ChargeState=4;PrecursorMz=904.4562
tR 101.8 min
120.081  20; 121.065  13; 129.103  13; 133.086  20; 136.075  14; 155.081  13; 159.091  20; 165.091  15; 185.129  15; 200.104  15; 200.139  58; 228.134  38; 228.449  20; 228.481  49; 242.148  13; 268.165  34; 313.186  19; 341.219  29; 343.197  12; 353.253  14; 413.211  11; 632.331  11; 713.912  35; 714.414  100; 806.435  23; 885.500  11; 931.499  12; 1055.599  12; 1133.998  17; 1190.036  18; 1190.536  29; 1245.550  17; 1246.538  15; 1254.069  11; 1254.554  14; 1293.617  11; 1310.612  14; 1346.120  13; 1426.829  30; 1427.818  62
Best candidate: NLLAQISALALQLDSEDLHNYSGSQLFEMHEK (confidence 60%)
Observed mass: 3613.796 Da
Ion assignments: [(120.08, "Imm-F"), (129.10, "y1-H2O"), (136.08, "Imm-Y"), (200.14, "a2"), (228.13, "b2"), (313.19, "int. LAQ"), (341.22, "b3"), (343.20, "int. SALA"), (413.21, "y3"), (1190.04, "y20++"), (1190.54, "y20++ M+1"), (1245.55, "y21-NH3++"), (1254.07, "y21++"), (1310.61, "y22++"), (1346.12, "y23++")]

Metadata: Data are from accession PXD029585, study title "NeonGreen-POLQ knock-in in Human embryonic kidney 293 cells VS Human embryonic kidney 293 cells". The analysed material came from Homo sapiens. Conditions of this sample: strain: HEK-293T; material: nuclear extract; extract: mNeonGreen-Trap immunoprecipitation. Protease: trypsin. Acquired on Orbitrap Exploris 480 with HCD.